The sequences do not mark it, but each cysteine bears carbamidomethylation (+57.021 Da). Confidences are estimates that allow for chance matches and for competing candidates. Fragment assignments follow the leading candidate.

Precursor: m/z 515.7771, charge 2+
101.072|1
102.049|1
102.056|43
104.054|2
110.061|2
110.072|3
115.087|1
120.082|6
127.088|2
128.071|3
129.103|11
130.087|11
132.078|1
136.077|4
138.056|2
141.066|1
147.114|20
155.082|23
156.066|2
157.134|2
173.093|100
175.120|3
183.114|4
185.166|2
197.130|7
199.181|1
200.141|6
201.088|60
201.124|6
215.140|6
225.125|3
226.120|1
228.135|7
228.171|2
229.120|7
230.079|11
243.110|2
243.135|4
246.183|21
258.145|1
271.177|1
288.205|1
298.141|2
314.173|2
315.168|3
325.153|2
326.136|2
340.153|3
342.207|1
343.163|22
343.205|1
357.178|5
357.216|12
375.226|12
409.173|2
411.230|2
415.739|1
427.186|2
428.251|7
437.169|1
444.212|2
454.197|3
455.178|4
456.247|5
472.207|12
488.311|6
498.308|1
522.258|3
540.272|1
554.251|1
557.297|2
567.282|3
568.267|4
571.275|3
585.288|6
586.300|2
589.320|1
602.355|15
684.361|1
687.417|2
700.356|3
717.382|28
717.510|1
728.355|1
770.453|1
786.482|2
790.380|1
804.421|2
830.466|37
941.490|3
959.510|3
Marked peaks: Imm-E at 102.056, y1-H2O at 129.103, y1-NH3 at 130.087, y1 at 147.114, a2 at 173.093, NI-CO internal at 200.141, b2 at 201.088, LD-CO internal at 201.124, EL-CO internal at 215.140, EL-H2O internal at 225.125, NI internal at 228.135, y2-H2O at 228.171, LD internal at 229.120, DN internal at 230.079, EL internal at 243.135, y2 at 246.183, b3 at 314.173, IEV internal at 342.207, LDN internal at 343.163, NIE internal at 357.178, y3-H2O at 357.216, y3 at 375.226, y7(2+) at 415.739, LDNI internal at 456.247, ELDN internal at 472.207, y4 at 488.311, y5 at 602.355, y6-NH3 at 700.356, y6 at 717.382, y7 at 830.466, y8 at 959.510
First choice: AELDNIEVK
Reliability: firm
Mods: none
Formula: C44H75N11O17
Mass error: +5.2 ppm
Cleavages seen: 8 of 8
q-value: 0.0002
Source protein: Cytochrome b-c1 complex subunit 7, mitochondrial (QCR7, Q5ABS1)
Protein positions: 118-126
Taxon: Candida albicans
Residues the ladder does not order: none

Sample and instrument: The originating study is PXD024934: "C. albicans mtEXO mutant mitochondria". Sampled organism(s): Candida albicans. Conditions of this sample: material: isolated mitochondria; extract: FASP trypsin digest. The enzyme used for digestion was trypsin. Setup: LTQ Orbitrap Elite, HCD.